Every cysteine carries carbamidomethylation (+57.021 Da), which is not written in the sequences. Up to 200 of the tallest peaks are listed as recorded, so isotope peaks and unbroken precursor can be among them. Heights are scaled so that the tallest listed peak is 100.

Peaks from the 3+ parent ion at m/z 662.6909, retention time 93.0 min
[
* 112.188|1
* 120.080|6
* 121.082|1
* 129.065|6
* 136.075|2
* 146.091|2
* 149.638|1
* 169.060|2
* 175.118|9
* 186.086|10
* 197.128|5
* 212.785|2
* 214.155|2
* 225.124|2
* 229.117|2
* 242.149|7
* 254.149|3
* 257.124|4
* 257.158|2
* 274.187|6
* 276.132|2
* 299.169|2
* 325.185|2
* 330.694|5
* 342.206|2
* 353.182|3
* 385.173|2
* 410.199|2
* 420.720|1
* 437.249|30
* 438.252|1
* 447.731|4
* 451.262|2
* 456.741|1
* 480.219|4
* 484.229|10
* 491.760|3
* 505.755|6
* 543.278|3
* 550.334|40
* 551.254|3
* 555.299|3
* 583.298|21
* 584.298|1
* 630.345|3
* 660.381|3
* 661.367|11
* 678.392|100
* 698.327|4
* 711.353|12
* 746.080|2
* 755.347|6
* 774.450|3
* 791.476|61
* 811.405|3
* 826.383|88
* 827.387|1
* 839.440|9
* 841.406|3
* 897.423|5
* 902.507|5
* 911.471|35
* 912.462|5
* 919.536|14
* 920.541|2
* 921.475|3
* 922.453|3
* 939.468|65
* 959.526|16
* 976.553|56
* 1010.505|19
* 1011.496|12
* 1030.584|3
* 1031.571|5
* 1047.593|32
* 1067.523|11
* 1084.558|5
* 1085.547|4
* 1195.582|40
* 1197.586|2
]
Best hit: AGFAHVQDLAGQIQIYVR [secure]
Chemical formula: C90H140N26O25
Calculated mass: 1985.0483 Da
Cleavages seen: 15 of 17
Peaks accounted for: 120.08 imm F, 121.08 imm F 13C, 129.07 b2, 136.08 imm Y, 175.12 y1, 186.09 int(GQ), 214.16 int(QI-CO), 229.12 int(DL), 242.15 int(QI), 257.12 int(AGQ), 257.16 y2-NH3, 274.19 y2, 276.13 b3, 299.17 int(GQI), 437.25 y3, 438.25 y3 13C, 480.22 int(HVQD), 484.23 b5, 505.76 b10^2, 550.33 y4, 555.30 a6, 583.30 b6, 584.30 b6 13C, 678.39 y5, 711.35 b7, 774.45 y6-NH3, 791.48 y6, 826.38 b8, 827.39 b8 13C, 902.51 y7-NH3, 911.47 a9, 919.54 y7, 920.54 y7 13C, 939.47 b9, 959.53 y8-NH3, 976.55 y8, 1010.51 b10, 1047.59 y9, 1067.52 b11, 1195.58 b12

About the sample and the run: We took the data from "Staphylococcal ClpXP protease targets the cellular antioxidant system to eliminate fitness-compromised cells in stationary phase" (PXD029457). Sample species: Staphylococcus aureus. Proteolysis was carried out with trypsin. MS instrument: Orbitrap Fusion Lumos.